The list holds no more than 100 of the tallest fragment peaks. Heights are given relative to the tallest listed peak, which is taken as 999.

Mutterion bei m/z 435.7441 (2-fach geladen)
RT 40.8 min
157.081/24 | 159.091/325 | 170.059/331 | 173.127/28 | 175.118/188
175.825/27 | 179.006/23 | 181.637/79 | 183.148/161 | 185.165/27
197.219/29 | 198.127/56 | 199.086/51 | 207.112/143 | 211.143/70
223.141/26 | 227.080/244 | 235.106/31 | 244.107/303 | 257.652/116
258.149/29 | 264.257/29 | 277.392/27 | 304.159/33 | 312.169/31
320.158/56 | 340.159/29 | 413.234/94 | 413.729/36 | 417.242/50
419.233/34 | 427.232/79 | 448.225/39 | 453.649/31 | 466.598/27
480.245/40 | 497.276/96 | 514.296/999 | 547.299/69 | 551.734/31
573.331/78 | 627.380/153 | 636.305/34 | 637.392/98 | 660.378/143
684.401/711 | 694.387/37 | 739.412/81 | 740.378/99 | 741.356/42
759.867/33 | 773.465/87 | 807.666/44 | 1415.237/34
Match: WGLPLER
Probability: 0.99
Modifications: none
Calculated monoisotopic mass: 869.4759 Da
Mass error: -2.6 ppm
Share of listed intensity explained: 55%
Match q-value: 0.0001
Source protein: Maintenance of telomere capping protein 5 (MTC5, Q03897)
Protein's organism: Saccharomyces cerevisiae
Precursor neutral mass: 869.474 Da
Marked peaks: 175.118 [y1], 304.159 [y2], 417.242 [y3], 514.296 [y4], 257.652 [y4(2+)], 627.380 [y5], 684.401 [y6], 244.107 [b2], 427.232 [prec-17(2+)], 183.148 [int. LP-28], 211.143 [int. LP], 159.091 [immonium W]

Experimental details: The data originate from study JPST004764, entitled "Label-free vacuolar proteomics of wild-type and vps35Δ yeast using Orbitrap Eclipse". Sampled organism(s): Saccharomyces cerevisiae. Proteolysis was carried out with trypsin. Setup: Orbitrap Eclipse, HCD.